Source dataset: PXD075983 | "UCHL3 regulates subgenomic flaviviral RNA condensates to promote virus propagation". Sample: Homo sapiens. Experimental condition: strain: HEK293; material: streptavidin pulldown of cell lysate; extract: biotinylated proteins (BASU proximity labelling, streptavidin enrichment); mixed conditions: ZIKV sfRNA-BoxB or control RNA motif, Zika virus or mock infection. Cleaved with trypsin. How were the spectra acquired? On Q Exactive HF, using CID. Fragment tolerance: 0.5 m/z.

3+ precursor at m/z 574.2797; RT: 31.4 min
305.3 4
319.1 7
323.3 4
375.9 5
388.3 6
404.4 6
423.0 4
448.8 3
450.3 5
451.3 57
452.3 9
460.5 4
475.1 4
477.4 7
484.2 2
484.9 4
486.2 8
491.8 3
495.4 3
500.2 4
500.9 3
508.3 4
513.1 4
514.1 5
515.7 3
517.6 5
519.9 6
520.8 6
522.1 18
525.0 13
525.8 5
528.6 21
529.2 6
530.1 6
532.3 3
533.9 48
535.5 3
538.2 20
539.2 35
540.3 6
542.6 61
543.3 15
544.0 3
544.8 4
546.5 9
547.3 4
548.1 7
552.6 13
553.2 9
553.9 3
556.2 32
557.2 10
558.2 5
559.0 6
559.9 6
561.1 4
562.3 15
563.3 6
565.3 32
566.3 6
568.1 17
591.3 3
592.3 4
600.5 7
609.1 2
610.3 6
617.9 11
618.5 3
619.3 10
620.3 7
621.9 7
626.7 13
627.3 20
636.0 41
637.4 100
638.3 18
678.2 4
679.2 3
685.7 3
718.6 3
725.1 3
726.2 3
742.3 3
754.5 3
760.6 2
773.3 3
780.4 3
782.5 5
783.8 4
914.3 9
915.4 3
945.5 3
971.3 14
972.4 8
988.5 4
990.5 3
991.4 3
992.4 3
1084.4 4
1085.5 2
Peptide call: NHEAGTSGC[Carbamidomethyl]GIDAK[TMTpro] 99%
Modifications: carbamidomethylation on C9 and a TMTpro tag on K14; Chemical formula: C63[13C]7H114N20[15N]2O26S; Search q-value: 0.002; Source protein: Centrosomal protein of 170 kDa (CEP170, Q5SW79); Protein positions: 204-217; Species: Homo sapiens
Peaks accounted for:
  451.3 y1
  452.3 y1 isotope
  486.2 b10++
  533.9 b11-H2O++
  542.6 b11++
  556.2 y8++
  610.3 b6
  619.3 y3-H2O
  636.0 b13++
  637.4 y3
  638.3 y3 isotope
  914.3 b9
  915.4 b9 isotope
  971.3 b10
  972.4 b10 isotope
  1084.4 b11
  1085.5 b11 isotope